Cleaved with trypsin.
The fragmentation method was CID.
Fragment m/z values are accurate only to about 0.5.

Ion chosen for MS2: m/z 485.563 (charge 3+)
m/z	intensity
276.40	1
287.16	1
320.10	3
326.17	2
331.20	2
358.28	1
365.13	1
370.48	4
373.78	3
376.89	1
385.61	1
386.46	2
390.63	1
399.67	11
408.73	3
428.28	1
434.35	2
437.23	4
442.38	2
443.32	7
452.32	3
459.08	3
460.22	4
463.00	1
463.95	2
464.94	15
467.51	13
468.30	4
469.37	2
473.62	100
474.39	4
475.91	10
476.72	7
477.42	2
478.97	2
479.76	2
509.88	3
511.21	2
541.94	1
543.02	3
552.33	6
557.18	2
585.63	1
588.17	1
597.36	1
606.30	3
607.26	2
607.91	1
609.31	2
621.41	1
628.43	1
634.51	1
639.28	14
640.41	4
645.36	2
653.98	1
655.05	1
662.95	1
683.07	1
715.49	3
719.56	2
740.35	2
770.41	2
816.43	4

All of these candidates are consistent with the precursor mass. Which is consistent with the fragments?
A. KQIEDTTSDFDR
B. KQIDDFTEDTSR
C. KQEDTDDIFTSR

The answer is A, KQIEDTTSDFDR. Count the b and y ions that match: 15 for A, 7 for B and 6 for C.

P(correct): 0.99
Peak annotations:
b7-H2O++	399.67
b7++	408.73
y3	437.23
b8++	452.32
b9++	509.88
y4	552.33
y5	639.28
y5 iso1	640.41
b6	715.49
b7	816.43